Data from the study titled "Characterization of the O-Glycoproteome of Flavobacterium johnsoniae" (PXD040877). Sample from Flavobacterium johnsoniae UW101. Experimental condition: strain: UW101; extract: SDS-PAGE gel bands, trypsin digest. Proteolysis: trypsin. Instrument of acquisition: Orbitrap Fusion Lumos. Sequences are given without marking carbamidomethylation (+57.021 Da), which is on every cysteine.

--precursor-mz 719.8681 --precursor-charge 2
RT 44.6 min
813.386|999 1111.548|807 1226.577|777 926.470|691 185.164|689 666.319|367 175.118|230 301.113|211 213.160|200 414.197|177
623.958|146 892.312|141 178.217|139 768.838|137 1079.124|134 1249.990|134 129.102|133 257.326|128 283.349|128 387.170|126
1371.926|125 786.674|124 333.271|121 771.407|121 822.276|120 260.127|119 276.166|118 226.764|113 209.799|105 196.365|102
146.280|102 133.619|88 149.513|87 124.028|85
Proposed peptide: VLDGQIFNEFTR (secure, 99%)
PTMs: none; Formula: C65H99N17O20; Calculated monoisotopic mass: 1437.7252 Da; Intensity explained: 66%; Bonds covered: 7 of 11; Organism: Flavobacterium johnsoniae; Measured neutral mass: 1437.722 Da
Assigned peaks: 175.118 = y1 | 276.166 = y2 | 666.319 = y5 | 813.386 = y6 | 926.470 = y7 | 1111.548 = y9 | 1226.577 = y10 | 213.160 = b2 | 185.164 = a2 | 301.113 = DGQ internal | 414.197 = LDGQ internal